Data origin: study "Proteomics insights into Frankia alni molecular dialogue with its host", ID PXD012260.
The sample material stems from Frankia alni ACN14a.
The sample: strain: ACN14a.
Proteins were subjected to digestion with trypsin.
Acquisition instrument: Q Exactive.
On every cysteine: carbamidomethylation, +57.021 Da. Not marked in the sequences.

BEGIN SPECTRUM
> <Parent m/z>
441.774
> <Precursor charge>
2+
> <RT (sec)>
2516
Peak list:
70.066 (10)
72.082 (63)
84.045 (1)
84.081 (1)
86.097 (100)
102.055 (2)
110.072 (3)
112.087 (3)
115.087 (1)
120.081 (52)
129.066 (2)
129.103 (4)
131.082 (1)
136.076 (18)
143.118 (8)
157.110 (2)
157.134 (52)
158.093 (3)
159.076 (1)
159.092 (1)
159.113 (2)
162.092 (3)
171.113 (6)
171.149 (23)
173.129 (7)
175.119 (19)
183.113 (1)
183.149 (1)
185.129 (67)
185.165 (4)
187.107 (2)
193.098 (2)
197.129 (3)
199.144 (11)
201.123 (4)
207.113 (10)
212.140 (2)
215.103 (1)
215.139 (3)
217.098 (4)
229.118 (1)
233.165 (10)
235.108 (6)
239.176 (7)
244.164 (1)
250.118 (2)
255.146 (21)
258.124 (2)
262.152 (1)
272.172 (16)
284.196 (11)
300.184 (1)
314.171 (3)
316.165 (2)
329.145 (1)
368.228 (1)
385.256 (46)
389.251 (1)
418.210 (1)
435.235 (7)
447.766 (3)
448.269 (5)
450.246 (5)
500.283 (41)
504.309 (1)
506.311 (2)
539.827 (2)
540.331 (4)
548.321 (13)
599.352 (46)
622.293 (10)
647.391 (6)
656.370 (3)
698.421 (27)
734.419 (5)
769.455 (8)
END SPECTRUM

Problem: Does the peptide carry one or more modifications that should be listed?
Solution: None to report.

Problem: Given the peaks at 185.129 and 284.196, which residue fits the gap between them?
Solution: Spacing 99.067 -> valine (V), residue mass 99.068.

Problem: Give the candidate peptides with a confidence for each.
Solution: {"LAVVDLPR": 0.99}

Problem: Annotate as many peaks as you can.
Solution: 175.119 = y1, 272.172 = y2, 385.256 = y3, 500.283 = y4, 599.352 = y5, 698.421 = y6, 769.455 = y7, 185.129 = b2, 284.196 = b3, 157.110 = y1-H2O, 158.093 = y1-NH3, 255.146 = y2-NH3, 368.228 = y3-NH3, 157.134 = a2, 143.118 = internal AV-CO, 171.113 = internal AV, 171.149 = internal VV-CO, 187.107 = internal VD-CO, 199.144 = internal VV, 201.123 = internal DL-CO, 215.103 = internal VD, 229.118 = internal DL, 314.171 = internal VVD, 70.066 = immonium P, 72.082 = immonium V, 86.097 = immonium L/I, 112.087 = immonium R-NH3

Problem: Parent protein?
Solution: DNA 3'-5' helicase (FRAAL1185, Q0RRH2), residues 268 to 275.

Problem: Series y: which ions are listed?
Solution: y1, y2, y3, y4, y5, y6 and y7.

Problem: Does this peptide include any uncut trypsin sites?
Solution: Missed sites: 0.